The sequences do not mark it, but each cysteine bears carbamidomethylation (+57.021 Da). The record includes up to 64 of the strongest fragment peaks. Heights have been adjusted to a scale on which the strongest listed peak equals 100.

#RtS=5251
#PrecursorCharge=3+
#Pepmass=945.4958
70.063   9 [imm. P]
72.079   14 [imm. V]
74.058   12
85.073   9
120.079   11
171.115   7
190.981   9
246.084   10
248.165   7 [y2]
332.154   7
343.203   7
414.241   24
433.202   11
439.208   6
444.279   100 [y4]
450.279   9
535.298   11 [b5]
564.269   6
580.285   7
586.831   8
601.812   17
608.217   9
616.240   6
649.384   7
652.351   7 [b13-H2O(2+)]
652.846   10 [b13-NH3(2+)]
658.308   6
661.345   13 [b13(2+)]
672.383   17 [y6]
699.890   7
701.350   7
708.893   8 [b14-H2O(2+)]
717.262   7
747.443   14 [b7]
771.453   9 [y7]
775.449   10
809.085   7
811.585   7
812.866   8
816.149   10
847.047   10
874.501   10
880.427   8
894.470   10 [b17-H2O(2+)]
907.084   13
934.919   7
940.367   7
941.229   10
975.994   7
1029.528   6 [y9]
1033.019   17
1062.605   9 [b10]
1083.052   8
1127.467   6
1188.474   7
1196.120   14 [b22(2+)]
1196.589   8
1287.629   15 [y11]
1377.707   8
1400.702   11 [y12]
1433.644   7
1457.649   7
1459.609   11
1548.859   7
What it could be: {"LNLHGIVSVESATLLEEEEVEVPVTK": "90%"}
PTMs: none
Intensity explained: 41%
Cleavages seen: 11 of 25
Source protein: Heat shock 70 kDa protein 15 (L484_026175, W9R6E1)
Position in protein: 486-511

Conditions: The material is from Morus alba. Recorded for this sample: material: suspension culture cells; extract: total protein, phenol extraction, tryptic digest; treatment: control (unelicited); time: 72 h. Protease for the digest: trypsin. Recorded with CID fragmentation (instrument: 6550 iFunnel Q-TOF LC/MS).